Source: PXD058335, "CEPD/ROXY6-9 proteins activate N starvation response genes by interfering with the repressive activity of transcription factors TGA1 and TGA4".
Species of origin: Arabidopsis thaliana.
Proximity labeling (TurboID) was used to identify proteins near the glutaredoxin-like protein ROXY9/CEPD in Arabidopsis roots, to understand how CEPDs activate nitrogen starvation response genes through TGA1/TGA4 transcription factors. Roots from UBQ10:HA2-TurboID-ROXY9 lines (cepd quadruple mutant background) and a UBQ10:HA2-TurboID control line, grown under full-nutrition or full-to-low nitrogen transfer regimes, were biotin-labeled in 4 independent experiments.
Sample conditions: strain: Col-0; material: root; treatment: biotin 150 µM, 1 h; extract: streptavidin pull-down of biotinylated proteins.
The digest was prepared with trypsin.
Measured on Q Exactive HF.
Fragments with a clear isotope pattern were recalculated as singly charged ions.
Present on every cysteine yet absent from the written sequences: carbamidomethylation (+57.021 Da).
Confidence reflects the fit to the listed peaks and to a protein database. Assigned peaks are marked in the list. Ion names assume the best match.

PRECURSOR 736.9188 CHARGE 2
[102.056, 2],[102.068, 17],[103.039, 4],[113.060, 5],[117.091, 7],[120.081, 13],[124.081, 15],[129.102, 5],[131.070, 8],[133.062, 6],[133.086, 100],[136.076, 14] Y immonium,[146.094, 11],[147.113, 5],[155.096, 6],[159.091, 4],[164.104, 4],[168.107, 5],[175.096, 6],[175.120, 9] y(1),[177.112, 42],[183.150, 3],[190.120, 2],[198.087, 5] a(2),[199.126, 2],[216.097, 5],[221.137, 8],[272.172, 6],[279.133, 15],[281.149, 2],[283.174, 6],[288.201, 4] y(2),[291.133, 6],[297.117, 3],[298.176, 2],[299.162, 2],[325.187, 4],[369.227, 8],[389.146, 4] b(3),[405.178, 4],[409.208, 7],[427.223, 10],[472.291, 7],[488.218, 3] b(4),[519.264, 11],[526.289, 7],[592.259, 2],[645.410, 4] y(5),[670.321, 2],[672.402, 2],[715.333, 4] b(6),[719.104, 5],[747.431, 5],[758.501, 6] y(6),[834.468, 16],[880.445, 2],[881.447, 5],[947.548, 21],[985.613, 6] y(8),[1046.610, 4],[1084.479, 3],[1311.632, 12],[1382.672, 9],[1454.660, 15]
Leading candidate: (pyro)-QNYVNILLMLLR (confidence 0.90)
Chemical formula: C68H113N17O17S | Matched intensity: 11% | Bond coverage: 6 of 11